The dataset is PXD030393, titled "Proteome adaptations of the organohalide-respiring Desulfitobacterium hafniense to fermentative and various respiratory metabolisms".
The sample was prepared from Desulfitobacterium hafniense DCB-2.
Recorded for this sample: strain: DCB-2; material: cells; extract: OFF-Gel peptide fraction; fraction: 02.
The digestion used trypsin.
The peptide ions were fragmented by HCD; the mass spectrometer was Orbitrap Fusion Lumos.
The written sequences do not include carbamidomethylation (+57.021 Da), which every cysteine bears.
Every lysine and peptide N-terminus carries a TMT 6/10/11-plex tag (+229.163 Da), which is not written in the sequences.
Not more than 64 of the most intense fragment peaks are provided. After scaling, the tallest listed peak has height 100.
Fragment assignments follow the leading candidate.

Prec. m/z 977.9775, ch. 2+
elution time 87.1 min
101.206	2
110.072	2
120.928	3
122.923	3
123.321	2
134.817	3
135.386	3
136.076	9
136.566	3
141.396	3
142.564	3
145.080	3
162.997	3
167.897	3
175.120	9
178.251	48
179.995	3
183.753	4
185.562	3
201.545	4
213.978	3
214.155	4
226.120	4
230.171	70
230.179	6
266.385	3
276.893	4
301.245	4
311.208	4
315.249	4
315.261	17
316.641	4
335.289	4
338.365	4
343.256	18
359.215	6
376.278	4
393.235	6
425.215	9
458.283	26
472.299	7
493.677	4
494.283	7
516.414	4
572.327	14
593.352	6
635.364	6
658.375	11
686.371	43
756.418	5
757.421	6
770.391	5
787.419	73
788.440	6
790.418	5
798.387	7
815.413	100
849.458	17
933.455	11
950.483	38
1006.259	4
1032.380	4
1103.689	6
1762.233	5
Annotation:
175.120 → y(1) +R
425.215 → y(3) +YS
393.235 → b(1) +Y
494.283 → b(2) +T
593.352 → b(3) +V
756.418 → b(4) +Y
136.076 → imm. Y
230.171 → intact tag
Call: YTVYFQPGETDYSR
Posterior probability: 90%
Competing matches: none in contention
Molecular formula: C87[13C]4H128N19[15N]O28 | Calculated mass: 1953.9311 Da | Precursor mass error: +4.8 ppm | Matched intensity: 17% | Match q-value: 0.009 | Protein match: CRISPR-associated endoribonuclease (Dhaf_3942, B8FSG8) | Taxon: Desulfitobacterium hafniense | Precursor neutral mass: 1953.940 Da | Residues whose order the peaks leave open: F5-D11, Y12-S13